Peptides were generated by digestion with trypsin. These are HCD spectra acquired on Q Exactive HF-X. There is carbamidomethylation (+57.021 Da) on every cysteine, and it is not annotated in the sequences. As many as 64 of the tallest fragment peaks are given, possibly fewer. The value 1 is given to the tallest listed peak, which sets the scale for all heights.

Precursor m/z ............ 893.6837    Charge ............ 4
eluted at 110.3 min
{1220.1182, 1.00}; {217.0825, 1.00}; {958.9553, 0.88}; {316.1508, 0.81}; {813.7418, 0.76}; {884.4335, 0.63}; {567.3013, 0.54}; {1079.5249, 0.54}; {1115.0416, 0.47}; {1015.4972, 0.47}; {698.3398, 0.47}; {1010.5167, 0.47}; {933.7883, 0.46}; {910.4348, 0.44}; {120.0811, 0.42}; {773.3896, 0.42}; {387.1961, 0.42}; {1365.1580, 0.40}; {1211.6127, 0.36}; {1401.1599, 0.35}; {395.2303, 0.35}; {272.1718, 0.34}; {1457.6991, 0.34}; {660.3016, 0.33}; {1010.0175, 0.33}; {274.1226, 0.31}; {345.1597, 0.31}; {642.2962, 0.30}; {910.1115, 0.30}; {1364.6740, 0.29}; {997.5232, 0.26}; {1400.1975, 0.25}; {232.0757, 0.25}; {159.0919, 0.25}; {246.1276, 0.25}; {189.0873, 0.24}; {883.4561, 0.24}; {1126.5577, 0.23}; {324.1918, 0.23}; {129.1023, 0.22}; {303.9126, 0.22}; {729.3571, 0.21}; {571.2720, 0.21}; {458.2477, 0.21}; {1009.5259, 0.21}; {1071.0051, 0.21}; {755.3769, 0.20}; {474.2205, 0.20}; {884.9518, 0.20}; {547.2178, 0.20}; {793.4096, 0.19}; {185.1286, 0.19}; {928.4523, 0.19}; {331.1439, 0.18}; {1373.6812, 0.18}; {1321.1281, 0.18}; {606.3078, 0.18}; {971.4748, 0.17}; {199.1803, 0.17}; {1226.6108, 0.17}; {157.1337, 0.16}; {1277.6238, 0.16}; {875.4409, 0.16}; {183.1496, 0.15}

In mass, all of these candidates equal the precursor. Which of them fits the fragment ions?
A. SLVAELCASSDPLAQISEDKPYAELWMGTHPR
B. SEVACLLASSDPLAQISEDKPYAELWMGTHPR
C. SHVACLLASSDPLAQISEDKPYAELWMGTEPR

Candidate B, SEVACLLASSDPLAQISEDKPYAELWMGTHPR.

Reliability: 0.99
Fragment matches:
157.1337 internal-LA-28
159.0919 W immonium
185.1286 internal-LA
189.0873 a2
217.0825 b2
232.0757 internal-AC
246.1276 internal-CL-28
272.1718 y2
274.1226 internal-CL
316.1508 b3
331.1439 internal-VAC
345.1597 internal-ACL
458.2477 internal-ACLL
547.2178 b5
567.3013 y5
642.2962 b6-18
660.3016 b6
698.3398 y6
729.3571 y12(2+)
755.3769 b7-18
773.3896 b7
793.4096 y13(2+)
813.7418 y21(3+)
884.4335 y7
910.1115 y24(3+)
933.7883 y25(3+)
958.9553 y16(2+)
971.4748 y26(3+)
997.5232 y8
1015.4972 y17(2+)
1071.0051 y18-17(2+)
1079.5249 y18(2+)
1115.0416 y19(2+)
1126.5577 y9
1211.6127 y21-17(2+)
1220.1182 y21(2+)
1277.6238 y22(2+)
1321.1281 y23(2+)
1364.6740 y24(2+)
1400.1975 y25(2+)
1457.6991 y12